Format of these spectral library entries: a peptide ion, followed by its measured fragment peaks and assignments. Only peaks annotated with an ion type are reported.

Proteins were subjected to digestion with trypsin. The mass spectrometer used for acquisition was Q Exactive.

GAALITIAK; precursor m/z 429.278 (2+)
129.07 [100%] <b2>
129.10 [65%] <y1-H2O>
130.09 [36%] <y1-NH3>
147.11 [66%] <y1>
200.10 [49%] <b3>
200.14 [15%] <y2-H2O>
218.15 [86%] <y2>
268.17 [11%] <int(TIA-H2O)>
286.18 [8%] <int(TIA)>
310.21 [37%] <int(LIT-H2O)>
328.22 [18%] <int(LIT)>
331.24 [24%] <y3>
399.26 [15%] <int(ALIT)>
432.28 [49%] <y4>
545.37 [51%] <y5>
658.45 [15%] <y6>
729.49 [11%] <y7>
Posterior probability: 0.99

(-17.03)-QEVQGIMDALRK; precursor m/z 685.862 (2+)
101.07 [28%] <Imm-Q>
129.10 [29%] <y1-H2O>
130.09 [9%] <y1-NH3>
143.12 [8%] <int(GI-CO)>
147.11 [14%] <y1>
171.11 [4%] <int(GI)>
187.07 [4%] <int(DA)>
213.09 [6%] <a2>
228.13 [18%] <int(VQ)>
241.08 [9%] <b2>
303.21 [5%] <y2>
312.16 [15%] <a3>
322.14 [5%] <b3-H2O>
340.15 [18%] <b3>
357.18 [8%] <int(EVQ)>
468.21 [6%] <b4>
470.31 [4%] <y4-NH3>
487.34 [36%] <y4>
507.77 [12%] <y9-NH3^2>
525.23 [28%] <b5>
602.36 [23%] <y5>
733.41 [64%] <y6>
846.48 [15%] <y7>
886.46 [7%] <y8-NH3>
903.51 [100%] <y8>
1014.54 [17%] <y9-NH3>
1031.57 [8%] <y9>
Posterior probability: 0.99

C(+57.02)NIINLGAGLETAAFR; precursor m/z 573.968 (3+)
101.07 [13%] <int(GA-CO)>
102.06 [15%] <Imm-E>
120.08 [100%] <Imm-F>
129.07 [5%] <int(GA)>
133.04 [13%] <a1>
143.12 [29%] <int(LG-CO)>
158.09 [12%] <y1-NH3>
171.11 [5%] <int(LG)>
173.09 [5%] <int(TA)>
175.12 [37%] <y1>
200.14 [3%] <int(NI-CO)>
219.11 [4%] <int(AF)>
228.13 [8%] <int(NI)>
258.05 [6%] <b2-NH3>
275.08 [28%] <b2>
305.16 [17%] <y2-NH3>
322.19 [13%] <y2>
360.17 [11%] <a3>
376.20 [3%] <y3-NH3>
388.17 [33%] <b3>
393.22 [13%] <y3>
464.27 [22%] <y4>
501.25 [8%] <b4>
565.31 [65%] <y5>
598.27 [5%] <b5-NH3>
615.29 [29%] <b5>
676.34 [5%] <y6-H2O>
694.35 [60%] <y6>
768.38 [8%] <b7-NH3>
864.45 [29%] <y8>
935.49 [5%] <y9>
992.51 [8%] <y10>
Posterior probability: 0.99